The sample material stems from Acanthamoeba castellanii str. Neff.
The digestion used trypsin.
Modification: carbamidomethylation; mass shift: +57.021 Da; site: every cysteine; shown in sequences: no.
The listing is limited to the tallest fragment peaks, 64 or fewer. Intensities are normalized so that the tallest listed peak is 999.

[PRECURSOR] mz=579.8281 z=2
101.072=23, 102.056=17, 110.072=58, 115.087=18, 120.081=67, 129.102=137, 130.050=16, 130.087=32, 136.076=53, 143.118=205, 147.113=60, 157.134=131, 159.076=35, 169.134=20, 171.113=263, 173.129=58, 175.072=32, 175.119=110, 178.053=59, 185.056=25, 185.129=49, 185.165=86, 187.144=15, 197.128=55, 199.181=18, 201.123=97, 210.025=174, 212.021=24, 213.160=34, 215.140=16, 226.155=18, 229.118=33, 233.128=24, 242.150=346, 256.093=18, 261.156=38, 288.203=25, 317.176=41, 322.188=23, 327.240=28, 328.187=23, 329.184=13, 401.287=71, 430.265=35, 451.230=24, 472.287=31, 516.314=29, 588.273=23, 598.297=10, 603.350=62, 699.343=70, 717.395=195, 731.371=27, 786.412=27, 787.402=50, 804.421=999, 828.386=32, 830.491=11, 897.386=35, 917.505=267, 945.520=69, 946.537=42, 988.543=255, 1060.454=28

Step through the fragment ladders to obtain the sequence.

In neutral form, the 2+ precursor at m/z 579.8281 has a mass of 1157.642 Da.

We read the y series from the C-terminus, starting from water plus a proton (19.018):
y1 175.119: +156.101 = R
y2 288.203: +113.084 = L/I
y3 401.287: +113.084 = L/I
y4 516.314: +115.027 = D
y5 603.350: +87.036 = S
y6 717.395: +114.045 = N
y7 804.421: +87.026 = S
y8 917.505: +113.084 = L/I
y9 988.543: +71.038 = A
Last y ion to MH+: 170.11 = possibly A + V, or G + L/I

b ions read from the N-terminal end; the starting point is a proton (1.007):
b2 171.113: +170.106 = possibly A + V, or G + L/I
b3 242.150: +71.037 = A

From these steps alone: {170.106}ALSNSDLLR. I and L are not distinguished.

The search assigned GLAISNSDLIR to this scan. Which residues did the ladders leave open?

Gap 170.106 -> GL (170.106)
Its calculated mass is 1157.640 Da, and the precursor gives 1157.642.

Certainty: 0.99
Annotated peaks:
143.12,a2+
157.13,int LA-CO
171.11,b2+
173.13,int IS-CO
175.12,y1+
185.13,int LA
201.12,int IS
229.12,int DL
242.15,b3+
288.20,y2+
401.29,y3+
516.31,y4+
603.35,y5+
717.40,y6+
786.41,y7-H2O+
787.40,y7-NH3+
804.42,y7+
917.51,y8+
988.54,y9+